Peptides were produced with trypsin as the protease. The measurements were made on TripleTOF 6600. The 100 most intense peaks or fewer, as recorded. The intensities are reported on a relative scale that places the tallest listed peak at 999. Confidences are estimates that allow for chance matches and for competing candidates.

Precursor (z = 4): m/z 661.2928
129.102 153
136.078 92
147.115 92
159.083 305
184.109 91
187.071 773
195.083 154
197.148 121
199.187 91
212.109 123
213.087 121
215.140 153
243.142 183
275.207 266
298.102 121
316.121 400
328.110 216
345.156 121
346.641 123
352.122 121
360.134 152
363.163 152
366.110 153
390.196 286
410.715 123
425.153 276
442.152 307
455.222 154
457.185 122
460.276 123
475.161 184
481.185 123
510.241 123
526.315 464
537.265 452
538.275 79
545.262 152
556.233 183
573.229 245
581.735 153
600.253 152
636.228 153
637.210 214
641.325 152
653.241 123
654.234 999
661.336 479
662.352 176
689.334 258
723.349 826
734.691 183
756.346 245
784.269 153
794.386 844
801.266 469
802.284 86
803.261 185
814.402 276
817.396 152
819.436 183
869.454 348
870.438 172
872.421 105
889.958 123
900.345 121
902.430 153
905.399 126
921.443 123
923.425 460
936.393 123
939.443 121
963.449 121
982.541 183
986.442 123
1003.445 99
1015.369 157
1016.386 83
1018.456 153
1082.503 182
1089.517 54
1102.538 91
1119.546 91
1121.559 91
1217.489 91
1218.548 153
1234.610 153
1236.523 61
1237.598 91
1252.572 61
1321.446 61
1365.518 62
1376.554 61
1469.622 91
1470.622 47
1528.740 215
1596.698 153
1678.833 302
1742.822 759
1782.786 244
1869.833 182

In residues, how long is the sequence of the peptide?
It contains 22 residues.

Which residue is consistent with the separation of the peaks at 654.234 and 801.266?
gap=147.032; residue=methionine (M) with oxidation; residue mass=147.035

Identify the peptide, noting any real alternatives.
1) NPDDPDM[+15.9949]VDVFM[+15.9949]DHLDIDHNKK, probability 0.98

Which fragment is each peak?
b6 654.234, y14 1742.822, b7 801.266, y4 526.315, y7 869.454, b4 442.152, y13^2 814.402, y2 275.207, y12-17^2 756.346, y12 1528.740, b6-17 637.210, y8 982.541, b9 1015.369, y1-18 129.102, b6-18 636.228, y10 1234.610, y5 641.325, y12^3 510.241, y15^2 921.443, y16-17^2 986.442, b8 900.345, y1 147.115, a2 184.109

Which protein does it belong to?
Filaggrin (FLG, P20930, Homo sapiens), residues 47 to 68.

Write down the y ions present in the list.
y1, y2, y4, y5, y7, y8, y10, y12, y13, y14 and y15.

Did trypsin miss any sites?
Cleavage did not occur after K21; the total is 1.